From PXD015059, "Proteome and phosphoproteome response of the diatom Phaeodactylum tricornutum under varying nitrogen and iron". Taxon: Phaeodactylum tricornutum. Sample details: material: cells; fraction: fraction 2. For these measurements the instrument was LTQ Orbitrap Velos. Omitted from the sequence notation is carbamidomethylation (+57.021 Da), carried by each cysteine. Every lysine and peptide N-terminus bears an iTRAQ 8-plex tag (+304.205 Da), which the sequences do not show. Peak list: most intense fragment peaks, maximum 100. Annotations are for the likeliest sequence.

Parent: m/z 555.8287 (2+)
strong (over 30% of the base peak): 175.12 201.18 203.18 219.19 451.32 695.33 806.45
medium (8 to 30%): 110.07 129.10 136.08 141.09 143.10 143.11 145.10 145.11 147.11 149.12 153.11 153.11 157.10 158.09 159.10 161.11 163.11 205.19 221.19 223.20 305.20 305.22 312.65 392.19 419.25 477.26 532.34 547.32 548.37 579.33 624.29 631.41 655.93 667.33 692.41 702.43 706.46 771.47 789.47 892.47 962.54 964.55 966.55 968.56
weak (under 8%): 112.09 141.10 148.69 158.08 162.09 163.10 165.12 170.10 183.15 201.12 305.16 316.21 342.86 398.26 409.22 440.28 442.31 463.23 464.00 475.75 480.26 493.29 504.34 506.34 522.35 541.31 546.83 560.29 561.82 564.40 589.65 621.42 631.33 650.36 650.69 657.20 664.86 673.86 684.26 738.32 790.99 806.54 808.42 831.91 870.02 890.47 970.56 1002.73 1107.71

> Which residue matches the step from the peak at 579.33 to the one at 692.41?
Peak-to-peak difference 113.08; matches leucine or isoleucine (L/I), residue mass 113.08.

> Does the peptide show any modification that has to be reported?
No modifications to list.

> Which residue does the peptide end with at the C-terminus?
R = arginine.

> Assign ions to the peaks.
y1 (175.12), y3 (409.22), y4 (480.26), y5 (579.33), y6 (692.41), b1 (419.25), b2 (532.34), b3 (631.41), b4 (702.43), b5 (789.47), y1-NH3 (158.09), y2-NH3 (305.16), y3-NH3 (392.19), y4-NH3 (463.23), b5-H2O (771.47), a2 (504.34), parent-H2O++ (546.83), parent-NH3++ (547.32), imm R-NH3 (112.09), intact tag (305.22)

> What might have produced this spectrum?
NIVASFR (near certain, 99%)

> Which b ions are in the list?
b1, b2, b3, b4 and b5.

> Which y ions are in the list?
y1, y3, y4, y5 and y6.

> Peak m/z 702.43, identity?
mz=702.43; ion=b4; description=the first 4 residues (NIVA), charge 1+

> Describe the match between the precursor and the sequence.
Calculated m/z: 555.8323; error: -6.4 ppm.